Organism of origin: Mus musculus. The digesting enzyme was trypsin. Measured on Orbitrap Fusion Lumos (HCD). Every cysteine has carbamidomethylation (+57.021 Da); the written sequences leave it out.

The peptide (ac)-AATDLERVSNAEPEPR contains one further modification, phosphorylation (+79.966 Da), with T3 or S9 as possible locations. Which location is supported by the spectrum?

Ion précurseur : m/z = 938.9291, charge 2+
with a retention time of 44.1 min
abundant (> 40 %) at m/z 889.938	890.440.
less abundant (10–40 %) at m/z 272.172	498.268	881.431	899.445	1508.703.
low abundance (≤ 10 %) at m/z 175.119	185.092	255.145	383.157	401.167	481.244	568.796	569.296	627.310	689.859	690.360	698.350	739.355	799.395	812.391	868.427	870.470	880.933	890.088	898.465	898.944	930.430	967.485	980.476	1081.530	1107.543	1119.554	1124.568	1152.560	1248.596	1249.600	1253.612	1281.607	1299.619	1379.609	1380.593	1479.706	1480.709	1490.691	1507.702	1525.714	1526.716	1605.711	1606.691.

It is S9, and not T3, that fits b_4 at 401.167, b_7 at 799.395 and b_8 at 898.465. The modified residue is S9: (ac)-AATDLERVS(ph)NAEPEPR.

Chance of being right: 99%
Assigned peaks: parent-H3PO4++ isotope (890.440); parent-H3PO4++ (889.938); y_2 (272.172); y_4 (498.268); b_8-NH3 (881.431); b_14-H3PO4 isotope (1508.703); b_12-H3PO4 (1281.607); b_14-H3PO4 (1507.702); y_2-NH3 (255.145); y_12-H3PO4++ isotope (690.360); y_12-H3PO4++ (689.859); y_9-H3PO4 (980.476); y_1 (175.119); y_7 (812.391); b_7 (799.395); b_9-H3PO4 (967.485); b_4-H2O (383.157); b_4 (401.167); y_5 (627.310); y_10-H3PO4++ isotope (569.296); y_10-H3PO4++ (568.796); y_6 (698.350); y_4-NH3 (481.244); b_10-H3PO4 (1081.530); b_11-H3PO4 (1152.560); b_8 (898.465); b_2 (185.092); a_8 (870.470)